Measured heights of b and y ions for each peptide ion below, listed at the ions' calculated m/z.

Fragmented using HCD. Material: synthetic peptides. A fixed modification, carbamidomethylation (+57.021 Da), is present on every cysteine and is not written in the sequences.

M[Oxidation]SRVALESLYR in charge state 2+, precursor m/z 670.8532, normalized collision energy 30
175.12 = 1000 <y1>
538.30 = 833 <y4>
597.34 = 333 <y10^2>
667.34 = 333 <y5>
780.43 = 333 <y6>
803.41 = 500 <b7>
851.46 = 667 <y7>
890.44 = 167 <b8>
950.53 = 500 <y8>
1003.52 = 500 <b9>
1166.59 = 333 <b10>

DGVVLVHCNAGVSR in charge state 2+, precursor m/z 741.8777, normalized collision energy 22
175.12 = 60 <y1>
262.15 = 120 <y2>
272.12 = 380 <b3>
361.22 = 30 <y3>
371.19 = 410 <b4>
418.24 = 90 <y4>
450.71 = 160 <y8^2>
484.28 = 580 <b5>
489.28 = 50 <y5>
500.24 = 160 <y9^2>
556.79 = 420 <y10^2>
583.34 = 370 <b6>
603.32 = 110 <y6>
606.32 = 540 <y11^2>
684.36 = 850 <y13^2>
720.40 = 290 <b7>
763.35 = 430 <y7>
880.43 = 50 <b8>
900.41 = 1000 <y8>
994.48 = 10 <b9>
999.48 = 410 <y9>
1065.51 = 40 <b10>
1112.56 = 230 <y10>
1211.63 = 60 <y11>
1221.60 = 60 <b12>
1308.64 = 30 <b13>

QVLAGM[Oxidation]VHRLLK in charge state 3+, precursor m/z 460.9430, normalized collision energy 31
147.11 = 210 <y1>
228.13 = 90 <b2>
260.20 = 80 <y2>
333.72 = 70 <y5^2>
341.22 = 20 <b3>
373.28 = 30 <y3>
383.26 = 60 <y6^2>
485.29 = 530 <y8^2>
520.81 = 1000 <y9^2>
529.38 = 140 <y4>
561.32 = 20 <b10^2>
577.35 = 640 <y10^2>
617.86 = 40 <b11^2>
626.88 = 40 <y11^2>
666.44 = 270 <y5>
765.51 = 120 <y6>
969.57 = 30 <y8>
1040.60 = 20 <y9>

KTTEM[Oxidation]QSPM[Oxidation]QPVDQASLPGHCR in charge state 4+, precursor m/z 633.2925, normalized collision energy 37
175.12 = 90 <y1>
236.61 = 40 <y3^2>
304.14 = 30 <b5^2>
313.65 = 260 <y5^2>
335.15 = 60 <y2>
411.69 = 60 <b7^2>
446.22 = 20 <y12^3>
460.24 = 20 <b4>
472.21 = 60 <y3>
529.23 = 150 <y4>
570.76 = 20 <y10^2>
607.28 = 50 <b5>
620.30 = 30 <y11^2>
626.28 = 1000 <y5>
668.82 = 70 <y12^2>
735.33 = 60 <b6>
739.37 = 110 <y6>
806.37 = 20 <y14^2>
822.37 = 140 <b7>
826.40 = 230 <y7>
897.44 = 140 <y8>
898.41 = 60 <y16^2>
1025.49 = 70 <y9>
1140.52 = 100 <y10>
1194.51 = 30 <b10>
1239.59 = 30 <y11>
1336.64 = 50 <y12>

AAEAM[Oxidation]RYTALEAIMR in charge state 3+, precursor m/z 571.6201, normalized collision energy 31
143.08 = 550 <b2>
175.12 = 240 <y1>
210.13 = 20 <y3^2>
272.12 = 160 <b3>
306.16 = 170 <y2>
323.65 = 30 <b6^2>
343.16 = 30 <b4>
366.71 = 60 <y6^2>
405.18 = 30 <b7^2>
419.24 = 250 <y3>
455.71 = 150 <b8^2>
490.28 = 800 <y4>
491.23 = 60 <b9^2>
534.28 = 20 <y9^2>
547.77 = 20 <b10^2>
612.33 = 90 <y10^2>
619.32 = 1000 <y5>
646.30 = 40 <b6>
685.85 = 190 <y11^2>
721.37 = 700 <y12^2>
732.41 = 430 <y6>
785.89 = 980 <y13^2>
803.44 = 350 <y7>
809.36 = 40 <b7>
821.41 = 230 <y14^2>
904.49 = 90 <y8>
910.41 = 110 <b8>
981.45 = 270 <b9>
1067.56 = 20 <y9>
1094.53 = 40 <b10>

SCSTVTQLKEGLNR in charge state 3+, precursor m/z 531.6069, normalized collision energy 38
175.12 = 240 <y1>
248.07 = 560 <b2>
289.16 = 100 <y2>
335.10 = 40 <b3>
358.71 = 90 <y6^2>
402.25 = 60 <y3>
415.25 = 70 <y7^2>
459.27 = 810 <y4>
479.28 = 90 <y8^2>
529.80 = 730 <y9^2>
579.34 = 300 <y10^2>
588.31 = 990 <y5>
629.86 = 210 <y11^2>
673.38 = 430 <y12^2>
716.40 = 1000 <y6>
753.39 = 20 <y13^2>
829.49 = 780 <y7>
957.55 = 330 <y8>
1058.60 = 520 <y9>
1157.66 = 90 <y10>

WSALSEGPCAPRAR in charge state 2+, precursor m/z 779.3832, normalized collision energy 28
175.12 = 630 <y1>
345.16 = 220 <b3>
442.73 = 1000 <y8^2>
499.31 = 180 <y4>
550.77 = 250 <y10^2>
607.31 = 230 <y11^2>
642.83 = 400 <y12^2>
674.31 = 330 <b6>
686.34 = 210 <y13^2>
884.45 = 580 <y8>
1100.53 = 340 <y10>
1383.65 = 210 <b13>